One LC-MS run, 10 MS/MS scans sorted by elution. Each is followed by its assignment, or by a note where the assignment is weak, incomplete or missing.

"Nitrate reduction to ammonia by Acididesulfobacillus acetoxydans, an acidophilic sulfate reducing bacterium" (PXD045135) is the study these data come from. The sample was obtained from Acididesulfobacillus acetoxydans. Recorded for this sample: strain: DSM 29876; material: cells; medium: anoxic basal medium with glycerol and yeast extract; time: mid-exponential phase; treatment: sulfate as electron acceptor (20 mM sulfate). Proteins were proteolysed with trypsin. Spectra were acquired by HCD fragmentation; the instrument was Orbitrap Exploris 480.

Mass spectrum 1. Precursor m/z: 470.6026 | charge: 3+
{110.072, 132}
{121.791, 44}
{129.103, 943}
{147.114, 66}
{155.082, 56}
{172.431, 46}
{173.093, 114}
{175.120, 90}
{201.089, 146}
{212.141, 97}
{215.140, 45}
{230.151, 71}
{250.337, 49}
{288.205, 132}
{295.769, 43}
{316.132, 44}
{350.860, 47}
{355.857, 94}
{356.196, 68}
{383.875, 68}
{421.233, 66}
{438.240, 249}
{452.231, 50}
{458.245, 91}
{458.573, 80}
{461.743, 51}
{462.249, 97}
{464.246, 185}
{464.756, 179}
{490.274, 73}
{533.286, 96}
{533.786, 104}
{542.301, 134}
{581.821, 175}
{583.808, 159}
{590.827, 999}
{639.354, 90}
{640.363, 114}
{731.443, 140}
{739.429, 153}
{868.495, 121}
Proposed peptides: {"TKPSQHSVKEIR": 0.90}
Error: +5.2 ppm
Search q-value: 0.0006
From protein: CTP synthase (pyrG, A0A8S0XAF1)
Order not fixed by the main ion series: T1-K2, P3-Q5, S7-E10
Peak labels:
{110.072, 132} imm. H
{121.791, 44} ?
{129.103, 943} ?
{147.114, 66} ?
{155.082, 56} ?
{172.431, 46} ?
{173.093, 114} ?
{175.120, 90} y1
{201.089, 146} ?
{212.141, 97} b2-H2O
{215.140, 45} ?
{230.151, 71} b2
{250.337, 49} ?
{288.205, 132} y2
{295.769, 43} ?
{316.132, 44} ?
{350.860, 47} ?
{355.857, 94} ?
{356.196, 68} ?
{383.875, 68} ?
{421.233, 66} ?
{438.240, 249} ?
{452.231, 50} internal-QHSV
{458.245, 91} ?
{458.573, 80} ?
{461.743, 51} ?
{462.249, 97} ?
{464.246, 185} ?
{464.756, 179} ?
{490.274, 73} y8-NH3++
{533.286, 96} ?
{533.786, 104} y9-NH3++
{542.301, 134} b5
{581.821, 175} y10-H2O++
{583.808, 159} ?
{590.827, 999} y10++
{639.354, 90} ?
{640.363, 114} ?
{731.443, 140} y6
{739.429, 153} ?
{868.495, 121} y7

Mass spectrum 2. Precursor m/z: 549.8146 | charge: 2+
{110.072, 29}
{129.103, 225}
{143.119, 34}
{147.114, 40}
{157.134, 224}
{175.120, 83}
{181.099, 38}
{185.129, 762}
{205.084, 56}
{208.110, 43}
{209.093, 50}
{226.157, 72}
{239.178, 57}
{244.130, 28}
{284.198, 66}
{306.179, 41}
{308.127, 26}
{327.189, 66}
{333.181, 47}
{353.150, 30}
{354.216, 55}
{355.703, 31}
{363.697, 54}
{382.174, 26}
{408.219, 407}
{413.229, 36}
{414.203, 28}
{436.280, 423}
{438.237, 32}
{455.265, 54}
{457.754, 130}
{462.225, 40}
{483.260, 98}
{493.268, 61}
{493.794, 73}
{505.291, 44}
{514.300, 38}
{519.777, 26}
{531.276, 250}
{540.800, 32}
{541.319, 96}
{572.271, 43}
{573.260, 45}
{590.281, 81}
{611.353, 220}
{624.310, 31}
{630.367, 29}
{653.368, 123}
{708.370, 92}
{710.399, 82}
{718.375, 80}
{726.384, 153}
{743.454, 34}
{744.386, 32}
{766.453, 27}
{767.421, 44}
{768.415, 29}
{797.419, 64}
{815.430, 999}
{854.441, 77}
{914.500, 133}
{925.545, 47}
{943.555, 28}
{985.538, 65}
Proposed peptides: {"LAVPKQEKDA": 0.99}
Error: +6.0 ppm
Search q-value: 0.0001
From protein: Uncharacterized protein (DEACI_1824, A0A8S0WXV8)
Order not fixed by the main ion series: none
Peak labels:
{110.072, 29} ?
{129.103, 225} ?
{143.119, 34} ?
{147.114, 40} ?
{157.134, 224} a2
{175.120, 83} ?
{181.099, 38} ?
{185.129, 762} b2
{205.084, 56} y2
{208.110, 43} ?
{209.093, 50} ?
{226.157, 72} internal-PK
{239.178, 57} ?
{244.130, 28} internal-KD
{284.198, 66} b3
{306.179, 41} ?
{308.127, 26} ?
{327.189, 66} ?
{333.181, 47} y3
{353.150, 30} ?
{354.216, 55} internal-PKQ
{355.703, 31} ?
{363.697, 54} ?
{382.174, 26} ?
{408.219, 407} y7++
{413.229, 36} ?
{414.203, 28} ?
{436.280, 423} ?
{438.237, 32} ?
{455.265, 54} ?
{457.754, 130} y8++
{462.225, 40} y4
{483.260, 98} internal-PKQE
{493.268, 61} y9++
{493.794, 73} ?
{505.291, 44} b9++
{514.300, 38} internal-KQEK
{519.777, 26} ?
{531.276, 250} ?
{540.800, 32} ?
{541.319, 96} ?
{572.271, 43} y5-H2O
{573.260, 45} y5-NH3
{590.281, 81} y5
{611.353, 220} internal-PKQEK
{624.310, 31} ?
{630.367, 29} ?
{653.368, 123} ?
{708.370, 92} ?
{710.399, 82} ?
{718.375, 80} y6
{726.384, 153} internal-PKQEKD
{743.454, 34} ?
{744.386, 32} ?
{766.453, 27} b7
{767.421, 44} ?
{768.415, 29} ?
{797.419, 64} y7-H2O
{815.430, 999} y7
{854.441, 77} ?
{914.500, 133} y8
{925.545, 47} ?
{943.555, 28} ?
{985.538, 65} y9

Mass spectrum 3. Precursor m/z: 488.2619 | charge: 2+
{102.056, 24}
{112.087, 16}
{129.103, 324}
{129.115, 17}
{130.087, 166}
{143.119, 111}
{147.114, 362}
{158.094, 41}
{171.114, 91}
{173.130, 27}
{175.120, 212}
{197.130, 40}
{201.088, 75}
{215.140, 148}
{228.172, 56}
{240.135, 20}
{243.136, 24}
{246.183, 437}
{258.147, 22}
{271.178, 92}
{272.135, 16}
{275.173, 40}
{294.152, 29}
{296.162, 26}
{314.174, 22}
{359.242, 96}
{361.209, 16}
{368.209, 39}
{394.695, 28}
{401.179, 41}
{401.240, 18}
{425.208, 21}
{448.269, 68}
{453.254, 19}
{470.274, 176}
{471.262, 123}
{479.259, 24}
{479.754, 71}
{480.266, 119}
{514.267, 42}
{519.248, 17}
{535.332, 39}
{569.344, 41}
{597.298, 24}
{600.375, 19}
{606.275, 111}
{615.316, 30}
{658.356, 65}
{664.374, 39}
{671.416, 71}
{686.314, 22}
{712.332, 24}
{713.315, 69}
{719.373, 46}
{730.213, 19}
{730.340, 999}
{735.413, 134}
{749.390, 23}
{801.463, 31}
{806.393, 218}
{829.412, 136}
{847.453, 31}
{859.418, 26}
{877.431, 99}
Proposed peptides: {"RDELTDVK": 0.99}
Error: +6.1 ppm
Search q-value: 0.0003
From protein: Probable butyrate:acetyl-CoA coenzyme A-transferase (DEACI_2849, A0A8S0WH28)
Order not fixed by the main ion series: R1-D2
Peak labels:
{102.056, 24} imm. E
{112.087, 16} imm. R-NH3
{129.103, 324} y1-H2O
{129.115, 17} a1
{130.087, 166} y1-NH3
{143.119, 111} ?
{147.114, 362} y1
{158.094, 41} ?
{171.114, 91} ?
{173.130, 27} ?
{175.120, 212} ?
{197.130, 40} internal-LT-H2O
{201.088, 75} ?
{215.140, 148} internal-LT
{228.172, 56} y2-H2O
{240.135, 20} ?
{243.136, 24} internal-EL
{246.183, 437} y2
{258.147, 22} ?
{271.178, 92} ?
{272.135, 16} b2
{275.173, 40} ?
{294.152, 29} ?
{296.162, 26} ?
{314.174, 22} ?
{359.242, 96} ?
{361.209, 16} y3
{368.209, 39} ?
{394.695, 28} ?
{401.179, 41} b3
{401.240, 18} ?
{425.208, 21} ?
{448.269, 68} ?
{453.254, 19} ?
{470.274, 176} ?
{471.262, 123} ?
{479.259, 24} precursor-H2O++
{479.754, 71} precursor-NH3++
{480.266, 119} ?
{514.267, 42} b4
{519.248, 17} ?
{535.332, 39} ?
{569.344, 41} ?
{597.298, 24} b5-H2O
{600.375, 19} ?
{606.275, 111} ?
{615.316, 30} b5
{658.356, 65} ?
{664.374, 39} ?
{671.416, 71} ?
{686.314, 22} ?
{712.332, 24} b6-H2O
{713.315, 69} b6-NH3
{719.373, 46} ?
{730.213, 19} ?
{730.340, 999} b6
{735.413, 134} ?
{749.390, 23} ?
{801.463, 31} ?
{806.393, 218} ?
{829.412, 136} b7
{847.453, 31} ?
{859.418, 26} ?
{877.431, 99} ?
Likely also present: VASLSEDGAK/2 at m/z 488.75, with b2 171.11 | b3 258.15 | y3 275.17 | y6 606.28 | y8 806.39 | y9 877.43

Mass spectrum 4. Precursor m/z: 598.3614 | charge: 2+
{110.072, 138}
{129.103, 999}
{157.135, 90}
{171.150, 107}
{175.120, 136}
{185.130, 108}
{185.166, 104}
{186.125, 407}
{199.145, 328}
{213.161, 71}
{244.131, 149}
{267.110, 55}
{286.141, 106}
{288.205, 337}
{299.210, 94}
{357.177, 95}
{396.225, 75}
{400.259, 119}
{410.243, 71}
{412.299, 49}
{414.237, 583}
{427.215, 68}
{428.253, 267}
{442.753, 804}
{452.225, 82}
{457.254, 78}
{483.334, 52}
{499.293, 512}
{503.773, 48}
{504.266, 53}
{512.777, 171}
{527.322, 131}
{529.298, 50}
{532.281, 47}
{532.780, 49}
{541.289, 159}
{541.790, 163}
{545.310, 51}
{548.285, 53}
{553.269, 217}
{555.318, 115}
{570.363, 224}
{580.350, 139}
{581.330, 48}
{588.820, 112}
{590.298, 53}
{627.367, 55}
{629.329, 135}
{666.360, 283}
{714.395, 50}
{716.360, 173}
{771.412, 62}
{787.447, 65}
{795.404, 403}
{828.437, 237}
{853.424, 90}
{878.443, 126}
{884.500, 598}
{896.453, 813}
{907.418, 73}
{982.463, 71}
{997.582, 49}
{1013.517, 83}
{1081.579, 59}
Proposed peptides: {"VVLPGGKTPATR": 0.90}
Error: -0.2 ppm
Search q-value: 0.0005
Order not fixed by the main ion series: G5-K7, T8-T11
Peak labels:
{110.072, 138} ?
{129.103, 999} ?
{157.135, 90} ?
{171.150, 107} a2
{175.120, 136} y1
{185.130, 108} ?
{185.166, 104} ?
{186.125, 407} ?
{199.145, 328} b2
{213.161, 71} ?
{244.131, 149} ?
{267.110, 55} ?
{286.141, 106} ?
{288.205, 337} ?
{299.210, 94} ?
{357.177, 95} ?
{396.225, 75} ?
{400.259, 119} ?
{410.243, 71} ?
{412.299, 49} ?
{414.237, 583} ?
{427.215, 68} ?
{428.253, 267} ?
{442.753, 804} y9++
{452.225, 82} ?
{457.254, 78} ?
{483.334, 52} ?
{499.293, 512} y10++
{503.773, 48} ?
{504.266, 53} ?
{512.777, 171} ?
{527.322, 131} ?
{529.298, 50} ?
{532.281, 47} ?
{532.780, 49} ?
{541.289, 159} ?
{541.790, 163} ?
{545.310, 51} y5
{548.285, 53} ?
{553.269, 217} ?
{555.318, 115} ?
{570.363, 224} ?
{580.350, 139} ?
{581.330, 48} ?
{588.820, 112} ?
{590.298, 53} ?
{627.367, 55} ?
{629.329, 135} ?
{666.360, 283} ?
{714.395, 50} ?
{716.360, 173} ?
{771.412, 62} ?
{787.447, 65} y8
{795.404, 403} ?
{828.437, 237} ?
{853.424, 90} ?
{878.443, 126} ?
{884.500, 598} y9
{896.453, 813} ?
{907.418, 73} ?
{982.463, 71} ?
{997.582, 49} y10
{1013.517, 83} ?
{1081.579, 59} ?
Likely also present: VLEHSPEDIR/2 at m/z 597.81, with b2 213.16 | y2 288.21 | y5 629.33 | y6 716.36 | y7 853.42 | b8 907.42 | y8 982.46

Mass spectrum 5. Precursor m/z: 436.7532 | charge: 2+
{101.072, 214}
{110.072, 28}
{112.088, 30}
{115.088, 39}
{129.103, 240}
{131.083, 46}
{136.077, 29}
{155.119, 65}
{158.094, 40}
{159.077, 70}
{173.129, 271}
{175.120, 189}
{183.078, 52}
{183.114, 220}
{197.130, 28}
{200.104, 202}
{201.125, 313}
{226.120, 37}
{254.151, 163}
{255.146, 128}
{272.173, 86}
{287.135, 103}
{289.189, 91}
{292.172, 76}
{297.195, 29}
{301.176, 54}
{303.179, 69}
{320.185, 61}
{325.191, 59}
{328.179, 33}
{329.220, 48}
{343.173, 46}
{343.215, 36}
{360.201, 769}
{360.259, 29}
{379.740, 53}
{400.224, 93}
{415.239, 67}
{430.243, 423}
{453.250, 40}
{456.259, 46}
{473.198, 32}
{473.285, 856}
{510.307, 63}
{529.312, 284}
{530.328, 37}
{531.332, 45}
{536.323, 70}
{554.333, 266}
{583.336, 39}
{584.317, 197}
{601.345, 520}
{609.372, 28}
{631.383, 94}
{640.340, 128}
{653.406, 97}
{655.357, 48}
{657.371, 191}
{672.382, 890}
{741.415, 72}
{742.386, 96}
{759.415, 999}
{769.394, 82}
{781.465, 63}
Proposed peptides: {"LSAQLGGAR": 0.99}
Error: +4.9 ppm
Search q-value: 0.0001
From protein: Tryptophan synthase beta chain (trpB, A0A8S0VXM0)
Order not fixed by the main ion series: G7-A8
Peak labels:
{101.072, 214} imm. Q
{110.072, 28} ?
{112.088, 30} imm. R-NH3
{115.088, 39} ?
{129.103, 240} ?
{131.083, 46} internal-SA-CO
{136.077, 29} ?
{155.119, 65} ?
{158.094, 40} y1-NH3
{159.077, 70} internal-SA
{173.129, 271} a2
{175.120, 189} y1
{183.078, 52} ?
{183.114, 220} b2-H2O
{197.130, 28} ?
{200.104, 202} internal-AQ
{201.125, 313} b2
{226.120, 37} ?
{254.151, 163} b3-H2O
{255.146, 128} ?
{272.173, 86} ?
{287.135, 103} internal-SAQ
{289.189, 91} ?
{292.172, 76} ?
{297.195, 29} ?
{301.176, 54} y6++
{303.179, 69} y3
{320.185, 61} ?
{325.191, 59} ?
{328.179, 33} y7-NH3++
{329.220, 48} ?
{343.173, 46} y4-NH3
{343.215, 36} ?
{360.201, 769} y4
{360.259, 29} ?
{379.740, 53} ?
{400.224, 93} b4
{415.239, 67} ?
{430.243, 423} ?
{453.250, 40} ?
{456.259, 46} y5-NH3
{473.198, 32} ?
{473.285, 856} y5
{510.307, 63} ?
{529.312, 284} ?
{530.328, 37} ?
{531.332, 45} ?
{536.323, 70} ?
{554.333, 266} ?
{583.336, 39} ?
{584.317, 197} y6-NH3
{601.345, 520} y6
{609.372, 28} ?
{631.383, 94} ?
{640.340, 128} ?
{653.406, 97} ?
{655.357, 48} y7-NH3
{657.371, 191} ?
{672.382, 890} y7
{741.415, 72} ?
{742.386, 96} y8-NH3
{759.415, 999} y8
{769.394, 82} ?
{781.465, 63} ?
Likely also present: KTVPAGVQVSAPR/3 at m/z 437.26, with y2 272.17 | b3 329.22 | y4 430.24 | y5 529.31 | b6 554.33 | b7 653.41 | y6 657.37 | b8 781.47

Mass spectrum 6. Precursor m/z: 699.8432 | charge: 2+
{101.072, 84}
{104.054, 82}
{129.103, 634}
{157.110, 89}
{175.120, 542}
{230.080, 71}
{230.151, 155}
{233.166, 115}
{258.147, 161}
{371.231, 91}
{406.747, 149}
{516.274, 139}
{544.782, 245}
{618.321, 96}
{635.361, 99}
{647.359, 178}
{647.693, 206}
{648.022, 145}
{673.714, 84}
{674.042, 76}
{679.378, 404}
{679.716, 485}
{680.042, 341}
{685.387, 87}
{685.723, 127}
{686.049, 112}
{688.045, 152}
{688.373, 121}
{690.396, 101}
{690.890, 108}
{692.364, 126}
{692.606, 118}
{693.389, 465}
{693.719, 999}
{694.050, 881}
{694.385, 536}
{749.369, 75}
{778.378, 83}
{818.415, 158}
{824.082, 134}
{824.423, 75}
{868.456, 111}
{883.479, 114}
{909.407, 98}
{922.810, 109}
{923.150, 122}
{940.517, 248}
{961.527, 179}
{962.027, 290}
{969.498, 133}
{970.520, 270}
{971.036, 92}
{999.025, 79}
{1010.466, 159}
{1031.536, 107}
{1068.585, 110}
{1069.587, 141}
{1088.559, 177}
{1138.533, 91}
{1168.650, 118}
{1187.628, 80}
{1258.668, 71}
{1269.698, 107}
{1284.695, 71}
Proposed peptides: {"FLQTMQTSETGR": 0.90}
Error: +7.8 ppm
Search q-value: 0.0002
From protein: Cobalamin import system permease protein BtuC (DEACI_0587, A0A8S0WVY3)
Order not fixed by the main ion series: F1-L2, T7-G11
Peak labels:
{101.072, 84} imm. Q
{104.054, 82} imm. M
{129.103, 634} ?
{157.110, 89} y1-H2O
{175.120, 542} y1
{230.080, 71} ?
{230.151, 155} ?
{233.166, 115} a2
{258.147, 161} ?
{371.231, 91} ?
{406.747, 149} ?
{516.274, 139} ?
{544.782, 245} ?
{618.321, 96} ?
{635.361, 99} ?
{647.359, 178} ?
{647.693, 206} ?
{648.022, 145} ?
{673.714, 84} ?
{674.042, 76} ?
{679.378, 404} ?
{679.716, 485} ?
{680.042, 341} ?
{685.387, 87} ?
{685.723, 127} ?
{686.049, 112} ?
{688.045, 152} ?
{688.373, 121} ?
{690.396, 101} ?
{690.890, 108} ?
{692.364, 126} ?
{692.606, 118} ?
{693.389, 465} ?
{693.719, 999} ?
{694.050, 881} ?
{694.385, 536} ?
{749.369, 75} b6
{778.378, 83} y7
{818.415, 158} ?
{824.082, 134} ?
{824.423, 75} ?
{868.456, 111} ?
{883.479, 114} ?
{909.407, 98} y8
{922.810, 109} ?
{923.150, 122} ?
{940.517, 248} ?
{961.527, 179} ?
{962.027, 290} ?
{969.498, 133} ?
{970.520, 270} ?
{971.036, 92} ?
{999.025, 79} ?
{1010.466, 159} y9
{1031.536, 107} ?
{1068.585, 110} ?
{1069.587, 141} ?
{1088.559, 177} ?
{1138.533, 91} y10
{1168.650, 118} ?
{1187.628, 80} ?
{1258.668, 71} ?
{1269.698, 107} ?
{1284.695, 71} ?

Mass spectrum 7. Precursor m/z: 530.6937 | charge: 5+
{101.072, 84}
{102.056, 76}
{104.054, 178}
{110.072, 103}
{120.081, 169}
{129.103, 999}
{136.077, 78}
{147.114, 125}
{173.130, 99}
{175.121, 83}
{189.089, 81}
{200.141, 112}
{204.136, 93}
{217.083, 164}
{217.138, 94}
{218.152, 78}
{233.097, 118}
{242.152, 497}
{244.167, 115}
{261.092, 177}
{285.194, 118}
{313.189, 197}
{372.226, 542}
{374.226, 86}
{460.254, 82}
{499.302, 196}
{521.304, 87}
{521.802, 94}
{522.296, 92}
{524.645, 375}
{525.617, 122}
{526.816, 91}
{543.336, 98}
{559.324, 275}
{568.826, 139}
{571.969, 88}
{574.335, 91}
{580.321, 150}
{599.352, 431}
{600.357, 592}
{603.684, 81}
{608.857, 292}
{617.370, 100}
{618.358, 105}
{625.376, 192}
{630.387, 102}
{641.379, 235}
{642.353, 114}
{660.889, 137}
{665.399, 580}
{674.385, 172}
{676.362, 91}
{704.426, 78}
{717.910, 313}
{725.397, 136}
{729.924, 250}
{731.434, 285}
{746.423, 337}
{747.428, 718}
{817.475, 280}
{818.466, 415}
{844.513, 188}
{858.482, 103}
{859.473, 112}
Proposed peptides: {"LRQTPEIVFKYDPSIEHGAHIAK": 0.60, "anything else": 0.40}
Peak labels:
{101.072, 84} imm. Q
{102.056, 76} imm. E
{104.054, 178} ?
{110.072, 103} imm. H
{120.081, 169} imm. F
{129.103, 999} y1-H2O
{136.077, 78} imm. Y
{147.114, 125} y1
{173.130, 99} ?
{175.121, 83} ?
{189.089, 81} ?
{200.141, 112} y2-H2O
{204.136, 93} ?
{217.083, 164} ?
{217.138, 94} ?
{218.152, 78} y2
{233.097, 118} ?
{242.152, 497} ?
{244.167, 115} ?
{261.092, 177} ?
{285.194, 118} ?
{313.189, 197} ?
{372.226, 542} ?
{374.226, 86} ?
{460.254, 82} ?
{499.302, 196} b4
{521.304, 87} ?
{521.802, 94} ?
{522.296, 92} ?
{524.645, 375} ?
{525.617, 122} ?
{526.816, 91} ?
{543.336, 98} ?
{559.324, 275} ?
{568.826, 139} ?
{571.969, 88} ?
{574.335, 91} ?
{580.321, 150} y11++
{599.352, 431} ?
{600.357, 592} ?
{603.684, 81} ?
{608.857, 292} ?
{617.370, 100} ?
{618.358, 105} ?
{625.376, 192} ?
{630.387, 102} ?
{641.379, 235} ?
{642.353, 114} y17+++
{660.889, 137} ?
{665.399, 580} ?
{674.385, 172} ?
{676.362, 91} ?
{704.426, 78} ?
{717.910, 313} ?
{725.397, 136} b6
{729.924, 250} ?
{731.434, 285} ?
{746.423, 337} ?
{747.428, 718} ?
{817.475, 280} ?
{818.466, 415} ?
{844.513, 188} ?
{858.482, 103} ?
{859.473, 112} ?
Likely also present: AGLAFGGIPAGK/2 at m/z 529.81, with y2 204.14 | b3 242.15 | b4 313.19 | y4 372.23 | y7 599.35 | y8 746.42

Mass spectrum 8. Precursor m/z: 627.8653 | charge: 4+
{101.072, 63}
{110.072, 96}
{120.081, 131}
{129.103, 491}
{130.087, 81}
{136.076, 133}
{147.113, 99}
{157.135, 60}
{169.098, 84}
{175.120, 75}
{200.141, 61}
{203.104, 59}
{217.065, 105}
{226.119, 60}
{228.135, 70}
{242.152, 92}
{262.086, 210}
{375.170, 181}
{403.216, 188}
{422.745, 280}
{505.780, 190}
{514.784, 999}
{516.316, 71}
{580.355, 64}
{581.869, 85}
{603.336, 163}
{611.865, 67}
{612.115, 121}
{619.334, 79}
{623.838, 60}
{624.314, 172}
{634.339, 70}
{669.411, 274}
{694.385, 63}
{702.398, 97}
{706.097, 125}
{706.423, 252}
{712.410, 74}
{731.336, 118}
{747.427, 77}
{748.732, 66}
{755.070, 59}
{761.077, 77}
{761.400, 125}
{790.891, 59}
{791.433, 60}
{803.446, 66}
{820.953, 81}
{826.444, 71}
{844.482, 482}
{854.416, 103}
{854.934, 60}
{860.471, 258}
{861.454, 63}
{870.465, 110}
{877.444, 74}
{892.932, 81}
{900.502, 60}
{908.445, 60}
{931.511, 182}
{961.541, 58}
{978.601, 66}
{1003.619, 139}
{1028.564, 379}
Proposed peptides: {"M(+15.99)NIQPLGDRVVIKALPLEEKTK": 0.90}
Error: +7.0 ppm
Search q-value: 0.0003
From protein: Co-chaperonin GroES (groES, A0A8S0XB40)
Order not fixed by the main ion series: M1-N2, P5-G7, D8-L15, E18-T21
Peak labels:
{101.072, 63} imm. Q
{110.072, 96} ?
{120.081, 131} ?
{129.103, 491} y1-H2O
{130.087, 81} y1-NH3
{136.076, 133} ?
{147.113, 99} y1
{157.135, 60} ?
{169.098, 84} ?
{175.120, 75} ?
{200.141, 61} ?
{203.104, 59} ?
{217.065, 105} ?
{226.119, 60} ?
{228.135, 70} ?
{242.152, 92} ?
{262.086, 210} b2
{375.170, 181} b3
{403.216, 188} ?
{422.745, 280} y7++
{505.780, 190} ?
{514.784, 999} ?
{516.316, 71} ?
{580.355, 64} y15+++
{581.869, 85} ?
{603.336, 163} ?
{611.865, 67} precursor-CH4SO++++
{612.115, 121} precursor-CH4SO++++ isotope
{619.334, 79} ?
{623.838, 60} ?
{624.314, 172} ?
{634.339, 70} y5
{669.411, 274} y18+++
{694.385, 63} ?
{702.398, 97} ?
{706.097, 125} ?
{706.423, 252} ?
{712.410, 74} ?
{731.336, 118} ?
{747.427, 77} y6
{748.732, 66} ?
{755.070, 59} ?
{761.077, 77} ?
{761.400, 125} ?
{790.891, 59} ?
{791.433, 60} ?
{803.446, 66} ?
{820.953, 81} ?
{826.444, 71} ?
{844.482, 482} y7
{854.416, 103} ?
{854.934, 60} ?
{860.471, 258} ?
{861.454, 63} ?
{870.465, 110} ?
{877.444, 74} ?
{892.932, 81} ?
{900.502, 60} ?
{908.445, 60} ?
{931.511, 182} ?
{961.541, 58} ?
{978.601, 66} ?
{1003.619, 139} ?
{1028.564, 379} ?
Likely also present: GGIPAGTVSIPMR/2 at m/z 628.34, with y1 175.12 | b3 228.14 | y3 403.22 | y6 702.40 | y7 803.45 | y8 860.47 | y9 931.51 | y10 1028.56

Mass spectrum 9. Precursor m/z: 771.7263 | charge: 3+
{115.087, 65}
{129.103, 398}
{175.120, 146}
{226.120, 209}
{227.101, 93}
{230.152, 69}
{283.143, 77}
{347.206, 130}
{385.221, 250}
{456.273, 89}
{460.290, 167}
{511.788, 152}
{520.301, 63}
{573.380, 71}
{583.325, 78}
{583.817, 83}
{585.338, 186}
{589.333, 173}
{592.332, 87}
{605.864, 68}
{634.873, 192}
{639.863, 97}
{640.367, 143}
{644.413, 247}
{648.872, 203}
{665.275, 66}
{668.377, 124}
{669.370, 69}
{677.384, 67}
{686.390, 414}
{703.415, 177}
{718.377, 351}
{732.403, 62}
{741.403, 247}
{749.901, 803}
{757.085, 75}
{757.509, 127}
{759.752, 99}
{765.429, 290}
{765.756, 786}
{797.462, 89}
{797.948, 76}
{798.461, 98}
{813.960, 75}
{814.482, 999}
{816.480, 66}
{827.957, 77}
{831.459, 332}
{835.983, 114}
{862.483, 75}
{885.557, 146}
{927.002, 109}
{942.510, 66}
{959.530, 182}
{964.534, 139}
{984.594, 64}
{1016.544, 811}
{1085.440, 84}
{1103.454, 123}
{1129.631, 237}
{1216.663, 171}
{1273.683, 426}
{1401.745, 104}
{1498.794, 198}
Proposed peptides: {"YQQHEGDTGSPEVQIALLTAR": 0.90}
Error: +7.5 ppm
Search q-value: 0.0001
From protein: Small ribosomal subunit protein uS15 (rpsO, A0A8S0VY29)
Order not fixed by the main ion series: Y1-S10, P11-E12, Q14-I15, T19-A20
Peak labels:
{115.087, 65} ?
{129.103, 398} ?
{175.120, 146} y1
{226.120, 209} ?
{227.101, 93} ?
{230.152, 69} ?
{283.143, 77} ?
{347.206, 130} y3
{385.221, 250} ?
{456.273, 89} ?
{460.290, 167} y4
{511.788, 152} ?
{520.301, 63} ?
{573.380, 71} y5
{583.325, 78} ?
{583.817, 83} ?
{585.338, 186} ?
{589.333, 173} ?
{592.332, 87} ?
{605.864, 68} y11++
{634.873, 192} ?
{639.863, 97} ?
{640.367, 143} ?
{644.413, 247} y6
{648.872, 203} ?
{665.275, 66} b12++
{668.377, 124} ?
{669.370, 69} ?
{677.384, 67} ?
{686.390, 414} ?
{703.415, 177} ?
{718.377, 351} ?
{732.403, 62} ?
{741.403, 247} ?
{749.901, 803} ?
{757.085, 75} ?
{757.509, 127} ?
{759.752, 99} ?
{765.429, 290} ?
{765.756, 786} ?
{797.462, 89} ?
{797.948, 76} ?
{798.461, 98} ?
{813.960, 75} ?
{814.482, 999} ?
{816.480, 66} ?
{827.957, 77} ?
{831.459, 332} ?
{835.983, 114} ?
{862.483, 75} ?
{885.557, 146} y8
{927.002, 109} ?
{942.510, 66} ?
{959.530, 182} ?
{964.534, 139} ?
{984.594, 64} ?
{1016.544, 811} ?
{1085.440, 84} b10-H2O
{1103.454, 123} b10
{1129.631, 237} ?
{1216.663, 171} ?
{1273.683, 426} ?
{1401.745, 104} ?
{1498.794, 198} ?
Likely also present: RLDSLTKPQGSLGQLEEIATR/3 at m/z 771.43, with b3 385.22 | b5 585.34 | y5 589.33 | b6 686.39 | y6 718.38 | b7 814.48 | y7 831.46 | y9 1016.54 | y10 1129.63 | y11 1216.66 | y12 1273.68 | y13 1401.75 | y14 1498.79

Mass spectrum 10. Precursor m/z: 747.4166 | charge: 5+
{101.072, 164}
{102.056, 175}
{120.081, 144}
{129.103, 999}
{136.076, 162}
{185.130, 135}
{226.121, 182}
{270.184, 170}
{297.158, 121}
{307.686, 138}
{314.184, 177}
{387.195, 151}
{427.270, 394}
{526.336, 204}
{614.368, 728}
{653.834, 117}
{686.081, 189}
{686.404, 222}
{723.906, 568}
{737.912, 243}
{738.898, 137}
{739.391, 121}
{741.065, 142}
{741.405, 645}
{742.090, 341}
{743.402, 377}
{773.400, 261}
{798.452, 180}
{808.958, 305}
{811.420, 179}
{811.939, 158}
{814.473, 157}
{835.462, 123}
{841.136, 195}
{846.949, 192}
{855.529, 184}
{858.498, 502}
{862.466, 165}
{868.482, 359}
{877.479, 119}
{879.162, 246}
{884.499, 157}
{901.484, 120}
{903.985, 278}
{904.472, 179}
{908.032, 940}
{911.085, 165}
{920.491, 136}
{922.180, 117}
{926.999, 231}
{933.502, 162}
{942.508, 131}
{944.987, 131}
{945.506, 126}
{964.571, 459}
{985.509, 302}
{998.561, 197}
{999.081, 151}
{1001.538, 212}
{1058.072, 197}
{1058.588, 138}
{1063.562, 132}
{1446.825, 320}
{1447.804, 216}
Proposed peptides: {"RLDSLTKPQGSLGQLEEIATRLGGIQGTAQPQITR": 0.60, "anything else": 0.40}
Peak labels:
{101.072, 164} imm. Q
{102.056, 175} imm. E
{120.081, 144} ?
{129.103, 999} ?
{136.076, 162} ?
{185.130, 135} ?
{226.121, 182} ?
{270.184, 170} ?
{297.158, 121} ?
{307.686, 138} y5++
{314.184, 177} ?
{387.195, 151} ?
{427.270, 394} ?
{526.336, 204} ?
{614.368, 728} y5
{653.834, 117} ?
{686.081, 189} ?
{686.404, 222} ?
{723.906, 568} ?
{737.912, 243} ?
{738.898, 137} ?
{739.391, 121} ?
{741.065, 142} ?
{741.405, 645} b14++
{742.090, 341} ?
{743.402, 377} ?
{773.400, 261} ?
{798.452, 180} y15++
{808.958, 305} ?
{811.420, 179} ?
{811.939, 158} ?
{814.473, 157} b7
{835.462, 123} ?
{841.136, 195} b24+++
{846.949, 192} ?
{855.529, 184} ?
{858.498, 502} ?
{862.466, 165} b16++
{868.482, 359} ?
{877.479, 119} ?
{879.162, 246} ?
{884.499, 157} y17++
{901.484, 120} ?
{903.985, 278} ?
{904.472, 179} ?
{908.032, 940} ?
{911.085, 165} ?
{920.491, 136} ?
{922.180, 117} ?
{926.999, 231} b17++
{933.502, 162} ?
{942.508, 131} ?
{944.987, 131} ?
{945.506, 126} ?
{964.571, 459} ?
{985.509, 302} ?
{998.561, 197} ?
{999.081, 151} ?
{1001.538, 212} ?
{1058.072, 197} ?
{1058.588, 138} ?
{1063.562, 132} ?
{1446.825, 320} ?
{1447.804, 216} ?